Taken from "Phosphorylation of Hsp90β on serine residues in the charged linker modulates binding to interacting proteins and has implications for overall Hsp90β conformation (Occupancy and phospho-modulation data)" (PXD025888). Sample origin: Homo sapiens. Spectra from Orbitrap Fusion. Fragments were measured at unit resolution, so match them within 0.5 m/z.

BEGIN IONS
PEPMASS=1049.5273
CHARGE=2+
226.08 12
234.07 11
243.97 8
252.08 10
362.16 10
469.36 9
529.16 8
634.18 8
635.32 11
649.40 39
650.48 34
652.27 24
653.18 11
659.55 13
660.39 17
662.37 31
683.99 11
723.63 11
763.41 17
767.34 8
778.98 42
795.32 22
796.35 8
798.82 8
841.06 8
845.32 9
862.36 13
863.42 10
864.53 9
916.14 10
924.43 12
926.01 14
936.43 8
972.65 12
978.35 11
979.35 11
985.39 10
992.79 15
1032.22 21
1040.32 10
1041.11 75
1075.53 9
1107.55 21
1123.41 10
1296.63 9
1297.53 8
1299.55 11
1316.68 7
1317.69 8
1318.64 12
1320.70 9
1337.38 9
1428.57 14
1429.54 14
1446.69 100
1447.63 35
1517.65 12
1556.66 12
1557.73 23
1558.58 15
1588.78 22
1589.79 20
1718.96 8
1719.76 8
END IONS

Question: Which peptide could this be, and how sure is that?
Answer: NK[Label:13C(6)15N(2)]ENSAPLEENTTGK[Label:13C(6)15N(2)]NEAK[Label:13C(6)15N(2)]
Confidence in the match: near certain, 99%

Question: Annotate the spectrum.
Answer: y2 226.08, y4 469.36, y6 662.37, y7 763.41, y9 978.35, y10 1107.55, y13 1446.69, y14 1517.65, y16 1718.96, y17++ 924.43, b6 652.27, b8 862.36, b18++ 972.65, b2-NH3 234.07, b3-H2O 362.16, b6-H2O 634.18, b6-NH3 635.32, b8-NH3 845.32, b12-NH3 1318.64, p-H2O++ 1040.32, b6 M+1 653.18, y13 M+1 1447.63, y16 M+1 1719.76

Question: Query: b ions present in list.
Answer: b6, b8 and b18.